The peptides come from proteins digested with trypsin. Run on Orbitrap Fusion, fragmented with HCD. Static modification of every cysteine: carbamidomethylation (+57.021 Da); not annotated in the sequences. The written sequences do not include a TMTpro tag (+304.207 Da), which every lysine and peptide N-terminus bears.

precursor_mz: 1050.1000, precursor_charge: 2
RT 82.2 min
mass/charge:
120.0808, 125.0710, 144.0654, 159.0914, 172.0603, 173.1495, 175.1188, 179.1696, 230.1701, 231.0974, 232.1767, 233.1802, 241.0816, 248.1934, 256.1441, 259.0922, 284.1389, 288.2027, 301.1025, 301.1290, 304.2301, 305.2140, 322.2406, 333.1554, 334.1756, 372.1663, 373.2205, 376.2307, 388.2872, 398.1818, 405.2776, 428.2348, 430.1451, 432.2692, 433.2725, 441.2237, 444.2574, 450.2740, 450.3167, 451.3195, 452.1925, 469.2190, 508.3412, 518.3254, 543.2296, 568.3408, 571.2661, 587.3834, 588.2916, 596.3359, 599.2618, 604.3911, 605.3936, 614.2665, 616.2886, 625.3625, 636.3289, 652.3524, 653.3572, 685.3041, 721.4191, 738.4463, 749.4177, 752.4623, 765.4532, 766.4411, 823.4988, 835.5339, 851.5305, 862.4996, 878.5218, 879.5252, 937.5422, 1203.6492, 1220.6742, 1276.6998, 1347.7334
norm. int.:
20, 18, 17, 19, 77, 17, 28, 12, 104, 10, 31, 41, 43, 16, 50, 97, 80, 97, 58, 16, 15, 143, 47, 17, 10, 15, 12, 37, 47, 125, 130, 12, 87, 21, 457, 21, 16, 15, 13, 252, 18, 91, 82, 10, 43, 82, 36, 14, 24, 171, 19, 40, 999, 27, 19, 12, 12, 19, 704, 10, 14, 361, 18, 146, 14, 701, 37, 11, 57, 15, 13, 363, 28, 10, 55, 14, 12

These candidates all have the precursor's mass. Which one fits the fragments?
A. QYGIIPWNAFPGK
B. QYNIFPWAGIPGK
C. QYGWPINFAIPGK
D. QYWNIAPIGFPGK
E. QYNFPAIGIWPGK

A fits best.

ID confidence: very strong
Peak identities:
120.0808 → F immonium
159.0914 → W immonium
256.1441 → int PW-28
284.1389 → int PW
301.1290 → int WN
305.2140 → whole tag
333.1554 → int NAF
334.1756 → int YGI
372.1663 → int WNA
398.1818 → int PWN
405.2776 → a_1
433.2725 → b_1
451.3195 → y_1
469.2190 → int PWNA
508.3412 → y_2
568.3408 → a_2
587.3834 → y_3-18
596.3359 → b_2
605.3936 → y_3
616.2886 → int PWNAF
625.3625 → a_3
636.3289 → b_3-17
653.3572 → b_3
738.4463 → a_4
749.4177 → b_4-17
752.4623 → y_4
766.4411 → b_4
823.4988 → y_5
851.5305 → a_5
862.4996 → b_5-17
879.5252 → b_5
937.5422 → y_6
1203.6492 → y_8-17
1220.6742 → y_8
1276.6998 → b_8
1347.7334 → b_9